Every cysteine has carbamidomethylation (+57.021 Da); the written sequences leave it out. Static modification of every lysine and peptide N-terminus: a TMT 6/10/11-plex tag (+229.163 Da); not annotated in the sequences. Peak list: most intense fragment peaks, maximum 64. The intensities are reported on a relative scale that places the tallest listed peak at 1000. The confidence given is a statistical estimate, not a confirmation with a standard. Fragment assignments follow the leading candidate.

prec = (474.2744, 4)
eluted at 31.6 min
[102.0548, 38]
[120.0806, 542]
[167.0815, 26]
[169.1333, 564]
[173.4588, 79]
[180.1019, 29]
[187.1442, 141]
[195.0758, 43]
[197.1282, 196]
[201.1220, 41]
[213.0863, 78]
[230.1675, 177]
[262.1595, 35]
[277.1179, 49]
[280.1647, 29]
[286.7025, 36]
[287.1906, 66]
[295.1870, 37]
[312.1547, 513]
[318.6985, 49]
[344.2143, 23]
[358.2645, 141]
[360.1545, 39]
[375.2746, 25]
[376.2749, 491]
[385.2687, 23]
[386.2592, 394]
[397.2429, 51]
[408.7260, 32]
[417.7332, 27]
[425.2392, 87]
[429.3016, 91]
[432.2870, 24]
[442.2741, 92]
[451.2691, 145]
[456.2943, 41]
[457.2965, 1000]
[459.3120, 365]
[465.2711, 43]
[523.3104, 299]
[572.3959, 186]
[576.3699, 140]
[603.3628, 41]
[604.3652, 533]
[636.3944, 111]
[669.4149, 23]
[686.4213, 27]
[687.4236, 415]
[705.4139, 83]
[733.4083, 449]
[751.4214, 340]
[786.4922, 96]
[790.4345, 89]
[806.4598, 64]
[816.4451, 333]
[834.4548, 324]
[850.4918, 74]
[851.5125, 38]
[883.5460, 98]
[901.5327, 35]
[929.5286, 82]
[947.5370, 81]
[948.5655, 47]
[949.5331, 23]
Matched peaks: y1 (376.27), y2 (523.31), y2(2+) (262.16), y3 (636.39), y3(2+) (318.70), y4 (751.42), y5 (850.49), b1 (287.19), b2 (386.26), b3 (457.30), b4 (604.37), b5 (733.41), b6 (834.45), b7 (947.54), y2-CH4SO (459.31), y3-CH4SO (572.40), y3-CH4SO(2+) (286.70), y4-CH4SO (687.42), y5-CH4SO (786.49), y6-CH4SO (883.55), y6-H2O(2+) (465.27), b6-H2O (816.45), b7-H2O (929.53), a2 (358.26), a3 (429.30), a4 (576.37), a5 (705.41), a6 (806.46), int(PV-CO) (169.13), int(PV) (197.13), int(FE) (277.12), int(PVD) (312.15), int(IPVD) (425.24), immonium E (102.05), immonium F (120.08), cleaved tag (230.17)
Candidate: GVAFETIPVDLM(ox)K (0.99)
Modifications: oxidation on M12
Elemental formula: C81[13C]8H146N16[15N]2O24S
Calculated monoisotopic mass: 1893.0687 Da
Mass error: -0.1 ppm
Matched intensity: 86%
Backbone bonds with an ion: 12 of 12
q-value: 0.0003
Protein: Glutathione S-transferase F9 (GSTF9, O80852)
Position in protein: 24-36
Taxon: Arabidopsis thaliana
Order not shown by the fragments: none

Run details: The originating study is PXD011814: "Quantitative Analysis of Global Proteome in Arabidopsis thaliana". The sample was prepared from Arabidopsis thaliana. Sample details: material: seedling. enzyme=trypsin. Instrument = Q Exactive; fragmentation = HCD.